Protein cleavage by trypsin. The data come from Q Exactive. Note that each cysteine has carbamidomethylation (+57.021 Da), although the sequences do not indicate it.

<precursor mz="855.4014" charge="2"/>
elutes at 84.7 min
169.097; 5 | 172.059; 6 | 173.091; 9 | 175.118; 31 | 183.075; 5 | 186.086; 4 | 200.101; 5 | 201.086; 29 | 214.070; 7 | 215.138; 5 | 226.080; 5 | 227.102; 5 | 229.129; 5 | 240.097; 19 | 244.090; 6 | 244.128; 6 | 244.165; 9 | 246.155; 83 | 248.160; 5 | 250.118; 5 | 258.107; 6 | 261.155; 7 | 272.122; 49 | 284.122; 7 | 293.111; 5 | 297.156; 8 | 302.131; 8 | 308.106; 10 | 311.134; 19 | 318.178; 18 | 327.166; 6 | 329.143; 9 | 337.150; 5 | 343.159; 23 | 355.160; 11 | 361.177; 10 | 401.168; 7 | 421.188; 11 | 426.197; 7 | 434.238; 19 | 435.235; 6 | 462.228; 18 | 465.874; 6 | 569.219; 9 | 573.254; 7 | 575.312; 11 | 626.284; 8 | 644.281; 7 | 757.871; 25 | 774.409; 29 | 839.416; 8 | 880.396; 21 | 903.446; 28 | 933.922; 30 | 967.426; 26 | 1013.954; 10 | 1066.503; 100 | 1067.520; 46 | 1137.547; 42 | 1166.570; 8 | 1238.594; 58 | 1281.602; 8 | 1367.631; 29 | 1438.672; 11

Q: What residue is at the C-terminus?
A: Residue: arginine (R).

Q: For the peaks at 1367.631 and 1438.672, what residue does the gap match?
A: With a residue mass of 71.037, alanine (A) matches the gap of 71.041.

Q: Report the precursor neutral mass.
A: It comes to 1708.788 Da, via (m/z − 1.00728) × 2.

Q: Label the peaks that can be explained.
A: internal-TA (173.09), y1 (175.12), internal-AE-H2O (183.08), internal-QA (200.10), internal-AE (201.09), internal-LT (215.14), y2-NH3 (229.13), internal-EQ-H2O (240.10), a3 (244.13), y2 (246.16), internal-EQ (258.11), b3 (272.12), internal-AET-H2O (284.12), internal-YE (293.11), internal-AET (302.13), internal-EQA-H2O (311.13), internal-EQA (329.14), b4 (343.16), y3 (361.18), y4 (462.23), b6 (573.25), y5 (575.31), b7 (644.28), y7 (774.41), y8 (903.45), y9 (1066.50), y10 (1137.55), y11 (1238.59), y12 (1367.63), y13 (1438.67)

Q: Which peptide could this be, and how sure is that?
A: AAEAETAYEQALTDAR
Reliability: high